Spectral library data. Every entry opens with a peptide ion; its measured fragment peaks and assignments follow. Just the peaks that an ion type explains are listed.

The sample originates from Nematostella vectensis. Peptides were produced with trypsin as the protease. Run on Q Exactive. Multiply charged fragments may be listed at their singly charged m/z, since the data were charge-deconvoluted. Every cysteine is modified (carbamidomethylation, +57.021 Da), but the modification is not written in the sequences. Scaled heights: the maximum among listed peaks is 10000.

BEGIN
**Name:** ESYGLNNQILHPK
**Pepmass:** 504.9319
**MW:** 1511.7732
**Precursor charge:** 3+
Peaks
pic 110.07 / 2374 = Imm-H
pic 129.10 / 4500 = y1-H2O
pic 130.09 / 1886 = y1-NH3
pic 136.08 / 10000 = Imm-Y
pic 147.11 / 3216 = y1
pic 189.09 / 483 = a2
pic 199.07 / 1173 = b2-H2O
pic 226.15 / 555 = y2-H2O
pic 244.17 / 4165 = y2
pic 362.13 / 541 = b3-H2O
pic 364.23 / 656 = int ILH
pic 381.22 / 1266 = y3
pic 419.16 / 979 = b4-H2O
pic 494.31 / 1726 = y4
pic 607.39 / 1558 = y5
pic 735.45 / 382 = y6
pic 849.49 / 633 = y7
pic 946.51 / 814 = y8-NH3
pic 963.53 / 1470 = y8
pic 1116.62 / 641 = y10-NH3
pic 1133.64 / 1055 = y10
END
Confidence: 0.99

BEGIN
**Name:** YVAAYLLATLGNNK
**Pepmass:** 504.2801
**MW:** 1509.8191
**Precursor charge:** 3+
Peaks
pic 115.09 / 268 = int AA-CO
pic 129.10 / 2196 = y1-H2O
pic 130.09 / 872 = y1-NH3
pic 136.08 / 10000 = Imm-Y
pic 143.08 / 503 = int AA
pic 143.12 / 215 = int VA-CO
pic 145.10 / 228 = int AT-CO
pic 147.11 / 1257 = y1
pic 155.08 / 196 = int AT-H2O
pic 157.13 / 532 = int LA-CO
pic 171.11 / 285 = int VA
pic 172.07 / 255 = int GN
pic 173.09 / 614 = int AT
pic 185.13 / 838 = int LA
pic 187.14 / 1002 = int TL-CO
pic 197.13 / 677 = int TL-H2O
pic 207.11 / 493 = int AY-CO
pic 215.14 / 707 = int TL
pic 235.11 / 542 = int AY
pic 235.14 / 5293 = a2
pic 244.13 / 480 = y2-NH3
pic 249.16 / 662 = int YL-CO
pic 261.15 / 1064 = y2
pic 263.14 / 1304 = b2
pic 277.15 / 572 = int YL
pic 306.15 / 2209 = int AAY
pic 334.18 / 600 = b3
pic 348.19 / 552 = int AYL
pic 350.19 / 543 = y7-H2O++
pic 358.17 / 262 = y3-NH3
pic 375.20 / 832 = y3
pic 405.21 / 995 = b4
pic 415.19 / 457 = y4-NH3
pic 419.23 / 962 = int AAYL
pic 432.22 / 5942 = y4
pic 540.28 / 635 = a5
pic 545.30 / 3318 = y5
pic 568.28 / 1329 = b5
pic 629.33 / 197 = y6-NH3
pic 646.35 / 2952 = y6
pic 653.36 / 286 = a6
pic 681.36 / 1704 = b6
pic 699.37 / 1667 = y7-H2O
pic 717.39 / 2935 = y7
pic 794.45 / 478 = b7
pic 812.46 / 1667 = y8-H2O
pic 830.47 / 187 = y8
END
Confidence: 0.99